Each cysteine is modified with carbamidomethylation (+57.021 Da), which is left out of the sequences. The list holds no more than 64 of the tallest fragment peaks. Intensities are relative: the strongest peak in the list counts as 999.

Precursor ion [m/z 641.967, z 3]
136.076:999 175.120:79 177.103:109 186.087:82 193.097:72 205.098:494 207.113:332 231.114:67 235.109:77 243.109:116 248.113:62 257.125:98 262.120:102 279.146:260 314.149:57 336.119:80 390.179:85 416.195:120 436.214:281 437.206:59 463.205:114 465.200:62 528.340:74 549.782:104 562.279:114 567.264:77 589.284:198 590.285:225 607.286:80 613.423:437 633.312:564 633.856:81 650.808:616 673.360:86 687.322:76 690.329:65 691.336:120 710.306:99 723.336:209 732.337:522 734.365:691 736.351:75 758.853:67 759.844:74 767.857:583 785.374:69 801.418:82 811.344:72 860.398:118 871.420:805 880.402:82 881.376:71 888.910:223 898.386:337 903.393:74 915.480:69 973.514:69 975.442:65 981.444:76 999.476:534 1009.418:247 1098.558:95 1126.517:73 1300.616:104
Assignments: 175.120 (y1), 463.205 (y3), 562.279 (y4), 633.312 (y5), 734.365 (y6), 871.420 (y7), 436.214 (y7 2+), 999.476 (y8), 1098.558 (y9), 549.782 (y9 2+), 607.286 (y10 2+), 1300.616 (y11), 650.808 (y11 2+), 732.337 (y12 2+), 767.857 (y13 2+), 860.398 (y15 2+), 888.910 (y16 2+), 205.098 (b2), 262.120 (b3), 390.179 (b4), 723.336 (y12-H2O 2+), 758.853 (y13-H2O 2+), 880.402 (y16-NH3 2+), 177.103 (a2), 186.087 (int. GQ), 207.113 (int. AY-CO), 235.109 (int. AY), 243.109 (int. GGQ), 257.125 (int. GQA), 314.149 (int. GGQA), 465.200 (int. YSDV), 136.076 (Imm-Y)
Best candidate: FGGQAYSDVQHTAVQCR, confident
Theoretical neutral mass: 1922.8693 Da; Share of listed intensity explained: 70%; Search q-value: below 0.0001; Protein: TM2 domain-containing protein 2 (Tm2d2, Q8R0I4); Location: 105-121; Taxon: Mus musculus; Neutral mass: 1922.879 Da

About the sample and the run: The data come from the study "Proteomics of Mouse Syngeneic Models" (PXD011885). Origin (species): Mus musculus. Sample conditions: strain: F9; tumor type: teratocarcinoma; extract: membrane-enriched fraction. The proteins underwent trypsin digestion. Instrument: Q Exactive, HCD.